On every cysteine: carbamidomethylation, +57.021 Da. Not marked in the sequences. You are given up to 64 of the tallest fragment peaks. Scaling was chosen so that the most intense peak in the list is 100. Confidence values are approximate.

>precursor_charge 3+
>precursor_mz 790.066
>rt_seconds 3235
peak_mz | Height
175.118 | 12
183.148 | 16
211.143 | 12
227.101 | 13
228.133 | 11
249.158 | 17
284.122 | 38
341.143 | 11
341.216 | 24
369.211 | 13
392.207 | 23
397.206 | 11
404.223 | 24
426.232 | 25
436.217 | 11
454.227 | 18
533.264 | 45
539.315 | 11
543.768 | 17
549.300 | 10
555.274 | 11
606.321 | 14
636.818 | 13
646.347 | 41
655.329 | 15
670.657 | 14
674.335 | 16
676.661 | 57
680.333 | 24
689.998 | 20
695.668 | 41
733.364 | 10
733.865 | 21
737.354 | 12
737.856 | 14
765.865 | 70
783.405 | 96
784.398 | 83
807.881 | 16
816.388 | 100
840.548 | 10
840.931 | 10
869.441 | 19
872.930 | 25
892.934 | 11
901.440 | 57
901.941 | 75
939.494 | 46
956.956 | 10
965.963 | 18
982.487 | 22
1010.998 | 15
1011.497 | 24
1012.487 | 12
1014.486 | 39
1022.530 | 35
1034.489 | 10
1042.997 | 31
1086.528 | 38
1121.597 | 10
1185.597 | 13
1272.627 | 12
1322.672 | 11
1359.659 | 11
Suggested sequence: LGIGPQ[Deamidated]GLTGNSSVM[Oxidation]GVHIESAAR [0.98]
Molecular formula: C99H166N30O35S
Calculated mass: 2367.1853 Da
Share of listed intensity explained: 78%
Cleavages seen: 19 of 23
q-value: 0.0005
Ions assigned: y1 = 175.12, internal-PQ[Deamidated] = 227.10, internal-GIG = 228.13, internal-GPQ[Deamidated] = 284.12, internal-GPQ[Deamidated]G = 341.14, b4 = 341.22, y7^2 = 392.21, internal-IGPQ[Deamidated] = 397.21, y4 = 404.22, y5 = 533.26, y10^2 = 543.77, b6-H2O = 549.30, internal-PQ[Deamidated]GLTG = 555.27, b7-H2O = 606.32, y12^2 = 636.82, y6 = 646.35, y13^2 = 680.33, y21^3 = 695.67, y22^3 = 733.36, y15-CH4SO^2 = 733.87, y14^2 = 737.35, y14^2 M+1 = 737.86, y15^2 = 765.87, y7 = 783.41, y16-NH3^2 = 807.88, y16^2 = 816.39, y17-CH4SO^2 = 840.93, y18-CH4SO^2 = 869.44, y17^2 = 872.93, y18-NH3^2 = 892.93, y18^2 = 901.44, y18^2 M+1 = 901.94, y9 = 939.49, y19-H2O^2 = 956.96, y19^2 = 965.96, y20-CH4SO^2 = 982.49, y21-CH4SO^2 = 1011.00, y21-CH4SO^2 M+1 = 1011.50, y20^2 = 1014.49, y10-CH4SO = 1022.53, y21-NH3^2 = 1034.49, y21^2 = 1043.00, y10 = 1086.53, y11-CH4SO = 1121.60, y11 = 1185.60, y12 = 1272.63, y13 = 1359.66

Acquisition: Enzyme used for proteolysis: trypsin. The peptide ions were fragmented by HCD; the mass spectrometer was Orbitrap Fusion Lumos.